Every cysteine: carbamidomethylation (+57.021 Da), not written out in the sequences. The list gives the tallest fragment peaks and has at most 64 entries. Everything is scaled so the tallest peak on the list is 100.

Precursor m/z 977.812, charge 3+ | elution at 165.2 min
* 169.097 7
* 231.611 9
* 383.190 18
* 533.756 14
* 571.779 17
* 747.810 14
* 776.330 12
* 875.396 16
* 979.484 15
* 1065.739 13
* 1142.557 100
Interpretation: GIYPAVDPLDSTSTMLQPAVVGDEHYR
Confidence: possible, 60%
Other contenders: none found
Annotation:
* 169.097 7 (internal-PA)
* 231.611 9 (?)
* 383.190 18 (internal-PAVD)
* 533.756 14 (?)
* 571.779 17 (y10^2+)
* 747.810 14 (?)
* 776.330 12 (y6)
* 875.396 16 (y7)
* 979.484 15 (?)
* 1065.739 13 (?)
* 1142.557 100 (y10)

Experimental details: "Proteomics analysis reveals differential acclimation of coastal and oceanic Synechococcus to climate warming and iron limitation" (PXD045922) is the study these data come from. Recorded for this sample: organism: Synechococcus sp; material: cells; medium: Aquil synthetic seawater. Digestion: trypsin. Data were collected on Q Exactive.